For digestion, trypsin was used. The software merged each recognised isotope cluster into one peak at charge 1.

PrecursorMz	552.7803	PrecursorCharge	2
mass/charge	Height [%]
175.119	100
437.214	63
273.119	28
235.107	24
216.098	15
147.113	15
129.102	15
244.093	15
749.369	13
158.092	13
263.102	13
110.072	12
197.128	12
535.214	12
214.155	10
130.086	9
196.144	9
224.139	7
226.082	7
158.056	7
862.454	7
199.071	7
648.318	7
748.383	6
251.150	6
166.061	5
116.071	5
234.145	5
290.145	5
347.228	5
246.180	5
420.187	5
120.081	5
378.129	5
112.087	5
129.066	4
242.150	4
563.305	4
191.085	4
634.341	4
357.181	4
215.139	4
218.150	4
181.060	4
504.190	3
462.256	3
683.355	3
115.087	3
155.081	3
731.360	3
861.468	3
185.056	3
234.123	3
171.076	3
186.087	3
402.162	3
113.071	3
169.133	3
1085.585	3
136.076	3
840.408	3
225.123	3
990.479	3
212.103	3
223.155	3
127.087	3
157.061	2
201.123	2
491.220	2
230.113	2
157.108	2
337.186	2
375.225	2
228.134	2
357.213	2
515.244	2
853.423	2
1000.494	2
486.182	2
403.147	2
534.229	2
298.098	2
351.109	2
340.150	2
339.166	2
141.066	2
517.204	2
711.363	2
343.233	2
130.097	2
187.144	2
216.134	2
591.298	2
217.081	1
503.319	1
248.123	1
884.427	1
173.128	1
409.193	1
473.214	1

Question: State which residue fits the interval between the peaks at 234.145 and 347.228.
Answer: The observed gap, 113.083, agrees with the residue mass of leucine or isoleucine (L/I), 113.084.

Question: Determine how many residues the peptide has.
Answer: A total of 10 residues.

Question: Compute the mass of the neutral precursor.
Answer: 1103.546 Da, obtained as 2 × (m/z − 1.00728).

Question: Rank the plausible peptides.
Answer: NEINATDLSK
Certainty: 99%
Alternative assignments: none

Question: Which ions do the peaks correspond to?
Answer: 129.102 y1-H2O | 130.086 y1-NH3 | 147.113 y1 | 216.098 a2 | 216.134 y2-H2O | 226.082 b2-H2O | 234.145 y2 | 244.093 b2 | 339.166 b3-H2O | 340.150 b3-NH3 | 347.228 y3 | 462.256 y4 | 563.305 y5 | 634.341 y6 | 731.360 y7-NH3 | 748.383 y7 | 861.468 y8